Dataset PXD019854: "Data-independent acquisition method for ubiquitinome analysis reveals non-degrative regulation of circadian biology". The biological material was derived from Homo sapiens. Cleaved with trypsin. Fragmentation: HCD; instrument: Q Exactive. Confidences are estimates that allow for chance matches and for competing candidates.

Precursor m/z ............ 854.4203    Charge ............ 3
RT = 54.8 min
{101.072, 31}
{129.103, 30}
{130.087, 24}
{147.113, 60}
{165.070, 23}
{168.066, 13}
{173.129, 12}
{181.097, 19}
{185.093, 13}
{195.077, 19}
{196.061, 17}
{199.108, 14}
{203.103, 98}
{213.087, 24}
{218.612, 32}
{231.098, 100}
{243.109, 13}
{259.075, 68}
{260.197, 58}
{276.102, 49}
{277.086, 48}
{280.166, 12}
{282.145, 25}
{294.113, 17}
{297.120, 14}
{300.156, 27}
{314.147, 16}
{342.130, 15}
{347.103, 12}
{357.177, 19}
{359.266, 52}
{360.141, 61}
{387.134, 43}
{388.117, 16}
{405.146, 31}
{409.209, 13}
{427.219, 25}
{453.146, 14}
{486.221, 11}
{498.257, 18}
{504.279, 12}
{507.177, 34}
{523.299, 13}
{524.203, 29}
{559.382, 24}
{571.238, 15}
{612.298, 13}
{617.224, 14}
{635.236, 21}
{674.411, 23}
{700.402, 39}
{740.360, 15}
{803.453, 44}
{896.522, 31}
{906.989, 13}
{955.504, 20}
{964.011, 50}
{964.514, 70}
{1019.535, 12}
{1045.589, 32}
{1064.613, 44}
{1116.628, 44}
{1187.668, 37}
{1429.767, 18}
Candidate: TEEM(ox)QPTVEANQAAK(gg)EDTVVLK (confidence 99%)
Elemental formula: C106H177N29O42S | Precursor mass error: +2.5 ppm | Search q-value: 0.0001 | Source protein: Intermembrane lipid transfer protein VPS13B (VPS13B, Q7Z7G8)
Interpreted peaks:
101.072 → Imm-Q
129.103 → y1-H2O
130.087 → y1-NH3
147.113 → y1
181.097 → internal PT-H2O
199.108 → internal PT
203.103 → a2
213.087 → b2-H2O
231.098 → b2
243.109 → internal NQ
259.075 → internal EM(ox)-H2O
260.197 → y2
276.102 → internal M(ox)Q
277.086 → internal EM(ox)
282.145 → internal VEA-H2O
300.156 → internal VEA
314.147 → internal ANQ
342.130 → b3-H2O
359.266 → y3
360.141 → b3
387.134 → internal EM(ox)Q-H2O
405.146 → internal EM(ox)Q
427.219 → internal PTVE
498.257 → internal PTVEA
507.177 → b4
523.299 → y8 2+
559.382 → y5
571.238 → b5-CH4SO
612.298 → internal PTVEAN
617.224 → b5-H2O
635.236 → b5
674.411 → y6
803.453 → y7
955.504 → y17-NH3 2+
964.011 → y17 2+
964.514 → y17 2+ isotope
1019.535 → y18-NH3 2+
1045.589 → y8
1116.628 → y9
1187.668 → y10
1429.767 → y12